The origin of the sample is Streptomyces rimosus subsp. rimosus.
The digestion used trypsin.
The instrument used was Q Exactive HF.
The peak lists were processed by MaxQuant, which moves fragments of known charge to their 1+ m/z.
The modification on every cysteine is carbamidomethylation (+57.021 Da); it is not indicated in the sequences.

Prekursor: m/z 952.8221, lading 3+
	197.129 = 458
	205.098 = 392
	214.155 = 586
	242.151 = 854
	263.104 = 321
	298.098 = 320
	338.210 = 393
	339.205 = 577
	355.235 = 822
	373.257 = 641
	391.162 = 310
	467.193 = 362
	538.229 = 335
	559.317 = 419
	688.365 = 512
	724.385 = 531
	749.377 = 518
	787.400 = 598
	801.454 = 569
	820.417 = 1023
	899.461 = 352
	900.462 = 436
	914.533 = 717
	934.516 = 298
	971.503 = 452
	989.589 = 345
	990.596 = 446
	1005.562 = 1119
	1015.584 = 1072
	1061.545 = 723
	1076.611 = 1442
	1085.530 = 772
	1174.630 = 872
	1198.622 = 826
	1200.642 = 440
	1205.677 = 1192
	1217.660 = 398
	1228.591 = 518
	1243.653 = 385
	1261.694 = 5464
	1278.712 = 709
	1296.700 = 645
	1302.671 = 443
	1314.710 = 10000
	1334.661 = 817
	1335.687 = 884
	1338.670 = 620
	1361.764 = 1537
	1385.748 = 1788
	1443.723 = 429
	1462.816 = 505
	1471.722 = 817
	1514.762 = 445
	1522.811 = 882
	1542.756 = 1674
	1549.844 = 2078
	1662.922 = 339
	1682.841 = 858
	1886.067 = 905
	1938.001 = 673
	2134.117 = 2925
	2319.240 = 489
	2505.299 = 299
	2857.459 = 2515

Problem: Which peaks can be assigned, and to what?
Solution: 197.129 [int PV], 205.098 [b2], 242.151 [int VAA], 263.104 [int FD], 298.098 [int CH], 339.205 [int PVAA], 355.235 [int VAAI], 373.257 [y3], 391.162 [int FDAG], 467.193 [b4], 538.229 [b5], 559.317 [y5], 688.365 [y6], 801.454 [y7], 820.417 [b16^2], 914.533 [y8], 1015.584 [y9], 1061.545 [b11], 1174.630 [b12], 1217.660 [y10], 1296.700 [y11-H2O], 1314.710 [y11], 1334.661 [b13], 1385.748 [y12], 1443.723 [a14], 1471.722 [b14], 1514.762 [a15], 1522.811 [y13], 1542.756 [b15], 1682.841 [y14], 1938.001 [y17], 2134.117 [y19], 2319.240 [y21], 2505.299 [y23]

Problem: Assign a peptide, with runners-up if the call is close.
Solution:
1. GFFDAGKPVAAICHAPW(+15.99)TLIEADVVR	0.90

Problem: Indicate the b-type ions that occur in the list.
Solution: b2, b4, b5, b11, b12, b13, b14, b15 and b16.

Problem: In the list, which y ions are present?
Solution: y3, y5, y6, y7, y8, y9, y10, y11, y12, y13, y14, y17, y19, y21 and y23.